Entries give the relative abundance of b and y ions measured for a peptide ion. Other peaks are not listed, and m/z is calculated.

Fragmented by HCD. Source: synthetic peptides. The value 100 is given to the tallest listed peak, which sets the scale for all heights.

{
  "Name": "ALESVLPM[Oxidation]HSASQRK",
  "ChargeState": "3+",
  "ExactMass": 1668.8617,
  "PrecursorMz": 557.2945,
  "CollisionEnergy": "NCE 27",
  "peak_list": [[147.113, 1, "y1"], [185.128, 29, "b2"], [314.171, 6, "b3"], [401.203, 1, "b4"], [480.738, 1, "y8²⁺"], [497.755, 3, "b9²⁺"], [500.271, 3, "b5"], [529.264, 53, "y9²⁺"], [585.806, 35, "y10²⁺"], [589.342, 1, "y5"], [613.356, 1, "b6"], [635.340, 16, "y11²⁺"], [676.374, 2, "y6"], [678.856, 63, "y12²⁺"], [743.378, 100, "y13²⁺"], [799.920, 1, "y14²⁺"], [813.433, 2, "y7"], [1057.521, 6, "y9"]]
}

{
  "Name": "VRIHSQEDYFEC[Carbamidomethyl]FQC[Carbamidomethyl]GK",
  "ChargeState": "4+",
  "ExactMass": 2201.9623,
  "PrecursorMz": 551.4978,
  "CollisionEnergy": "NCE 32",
  "peak_list": [[147.113, 10, "y1"], [204.134, 7, "y2"], [246.615, 1, "y4²⁺"], [253.664, 1, "b4²⁺"], [256.177, 2, "b2"], [320.150, 2, "y5²⁺"], [361.209, 3, "b6²⁺"], [364.165, 26, "y3"], [369.261, 2, "b3"], [400.165, 7, "y6²⁺"], [425.730, 8, "b7²⁺"], [483.244, 100, "b8²⁺"], [492.223, 15, "y4"], [506.320, 9, "b4"], [564.775, 57, "b9²⁺"], [593.352, 2, "b5"], [638.309, 15, "b10²⁺"], [639.292, 30, "y5"], [702.831, 11, "b11²⁺"], [721.410, 4, "b6"], [782.846, 2, "b12²⁺"], [799.323, 20, "y6"], [928.365, 5, "y7"], [965.480, 13, "b8"], [1128.543, 7, "b9"], [1275.612, 1, "b10"], [1404.654, 1, "b11"]]
}

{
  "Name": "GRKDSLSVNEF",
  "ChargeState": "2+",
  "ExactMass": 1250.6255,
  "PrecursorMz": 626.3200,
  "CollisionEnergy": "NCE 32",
  "peak_list": [[166.086, 39, "y1"], [295.129, 9, "y2"], [329.188, 2, "b6²⁺"], [342.225, 7, "b3"], [372.704, 16, "b7²⁺"], [409.172, 18, "y3"], [422.238, 23, "b8²⁺"], [457.252, 31, "b4"], [479.259, 52, "b9²⁺"], [508.240, 2, "y4"], [543.781, 72, "b10²⁺"], [544.284, 40, "b5"], [657.368, 52, "b6"], [744.400, 67, "b7"], [843.468, 100, "b8"], [957.511, 89, "b9"], [1086.554, 22, "b10"]]
}

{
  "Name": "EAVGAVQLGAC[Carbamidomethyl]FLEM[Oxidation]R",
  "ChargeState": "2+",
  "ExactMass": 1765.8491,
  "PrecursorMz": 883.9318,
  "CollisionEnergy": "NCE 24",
  "peak_list": [[175.119, 4, "y1"], [201.087, 8, "b2"], [300.155, 6, "b3"], [322.154, 9, "y2"], [357.177, 5, "b4"], [428.214, 34, "b5"], [451.197, 16, "y3"], [527.282, 26, "b6"], [556.765, 1, "y9²⁺"], [564.281, 9, "y4"], [620.794, 5, "y10²⁺"], [655.341, 18, "b7"], [670.328, 6, "y11²⁺"], [705.847, 1, "y12²⁺"], [711.349, 10, "y5"], [734.358, 11, "y13²⁺"], [768.425, 26, "b8"], [783.892, 19, "y14²⁺"], [819.411, 1, "y15²⁺"], [825.446, 6, "b9"], [871.380, 22, "y6"], [896.484, 6, "b10"], [942.417, 18, "y7"], [999.439, 100, "y8"], [1056.514, 3, "b11"], [1112.523, 42, "y9"], [1203.583, 2, "b12"], [1240.581, 55, "y10"], [1316.667, 3, "b13"], [1339.650, 18, "y11"], [1410.687, 3, "y12"], [1445.709, 1, "b14"], [1467.708, 7, "y13"]]
}

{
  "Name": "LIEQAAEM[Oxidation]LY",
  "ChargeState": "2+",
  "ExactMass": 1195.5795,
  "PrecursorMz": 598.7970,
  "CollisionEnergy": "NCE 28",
  "peak_list": [[182.081, 100, "y1"], [227.175, 21, "b2"], [295.165, 48, "y2"], [356.218, 5, "b3"], [442.201, 6, "y3"], [484.277, 11, "b4"], [555.314, 15, "b5"], [571.243, 4, "y4"], [626.351, 11, "b6"], [755.393, 32, "b7"], [902.429, 41, "b8"], [1015.513, 11, "b9"]]
}

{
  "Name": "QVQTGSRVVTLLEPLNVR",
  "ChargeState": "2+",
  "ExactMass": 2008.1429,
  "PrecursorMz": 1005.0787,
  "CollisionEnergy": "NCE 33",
  "peak_list": [[175.119, 58, "y1"], [228.134, 15, "b2"], [274.187, 6, "y2"], [356.193, 9, "b3"], [457.241, 4, "b4"], [598.367, 100, "y5"], [706.399, 5, "b13²⁺"], [727.410, 9, "y6"], [757.395, 7, "b7"], [827.486, 4, "y15²⁺"], [840.494, 11, "y7"], [953.578, 8, "y8"], [955.532, 9, "b9"], [1054.625, 16, "y9"], [1153.694, 21, "y10"], [1169.664, 7, "b11"], [1252.762, 14, "y11"], [1282.748, 10, "b12"], [1411.790, 60, "b13"], [1621.927, 3, "b15"]]
}

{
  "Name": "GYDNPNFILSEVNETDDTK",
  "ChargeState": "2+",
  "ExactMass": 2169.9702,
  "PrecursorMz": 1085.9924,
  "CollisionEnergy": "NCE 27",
  "peak_list": [[147.113, 3, "y1"], [221.092, 12, "b2"], [248.160, 12, "y2"], [336.119, 12, "b3"], [363.187, 7, "y3"], [450.162, 13, "b4"], [478.214, 8, "y4"], [547.215, 5, "b5"], [579.262, 18, "y5"], [661.258, 4, "b6"], [708.305, 10, "y6"], [808.326, 18, "b7"], [822.348, 29, "y7"], [861.415, 50, "y15²⁺"], [918.437, 6, "y16²⁺"], [921.410, 41, "b8"], [921.416, 41, "y8"], [1034.494, 10, "b9"], [1050.459, 21, "y9"], [1137.491, 80, "y10"], [1250.569, 100, "b11"], [1250.575, 100, "y11"], [1349.637, 2, "b12"], [1363.659, 49, "y12"], [1510.727, 17, "y13"], [1624.770, 8, "y14"], [1721.823, 23, "y15"], [1923.824, 3, "b17"]]
}

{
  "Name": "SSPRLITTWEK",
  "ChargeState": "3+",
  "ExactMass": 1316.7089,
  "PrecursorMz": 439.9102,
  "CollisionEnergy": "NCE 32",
  "peak_list": [[147.113, 25, "y1"], [175.071, 28, "b2"], [214.616, 1, "b4²⁺"], [231.621, 1, "y3²⁺"], [271.158, 1, "b5²⁺"], [276.155, 16, "y2"], [282.145, 1, "y4²⁺"], [332.669, 1, "y5²⁺"], [428.225, 7, "b4"], [462.235, 14, "y3"], [523.803, 2, "y8²⁺"], [541.309, 11, "b5"], [563.282, 10, "y4"], [572.330, 100, "y9²⁺"], [615.846, 9, "y10²⁺"], [654.393, 4, "b6"], [664.330, 15, "y5"], [755.441, 1, "b7"], [777.414, 1, "y6"], [856.489, 1, "b8"], [890.498, 2, "y7"]]
}

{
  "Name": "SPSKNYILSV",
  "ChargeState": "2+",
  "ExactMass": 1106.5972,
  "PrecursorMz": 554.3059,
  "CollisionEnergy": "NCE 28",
  "peak_list": [[118.086, 15, "y1"], [185.092, 8, "b2"], [205.118, 100, "y2"], [318.202, 14, "y3"], [339.166, 2, "b6²⁺"], [395.708, 17, "b7²⁺"], [400.219, 5, "b4"], [452.250, 9, "b8²⁺"], [495.766, 8, "b9²⁺"], [510.790, 8, "y9²⁺"], [514.262, 3, "b5"], [677.325, 25, "b6"], [790.409, 75, "b7"], [836.488, 1, "y7"], [903.493, 67, "b8"], [923.520, 9, "y8"], [990.525, 10, "b9"]]
}

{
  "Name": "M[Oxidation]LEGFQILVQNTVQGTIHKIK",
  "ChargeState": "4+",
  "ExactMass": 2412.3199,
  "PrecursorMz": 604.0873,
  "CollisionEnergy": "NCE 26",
  "peak_list": [[147.113, 7, "y1"], [260.197, 4, "y2"], [261.127, 4, "b2"], [388.292, 3, "y3"], [390.169, 3, "b3"], [398.756, 2, "y7²⁺"], [447.191, 6, "b4"], [456.265, 4, "y12³⁺"], [489.288, 5, "y13³⁺"], [512.319, 4, "y9²⁺"], [525.351, 3, "y4"], [526.982, 5, "y14³⁺"], [562.843, 6, "y10²⁺"], [594.259, 10, "b5"], [619.864, 22, "y11²⁺"], [675.393, 26, "y18³⁺"], [683.894, 61, "y12²⁺"], [722.318, 36, "b6"], [733.428, 100, "y13²⁺"], [789.970, 52, "y14²⁺"], [796.504, 5, "y7"], [835.402, 38, "b7"], [846.512, 19, "y15²⁺"], [924.562, 4, "y8"], [948.486, 11, "b8"], [1013.525, 2, "b18²⁺"], [1238.722, 2, "y11"]]
}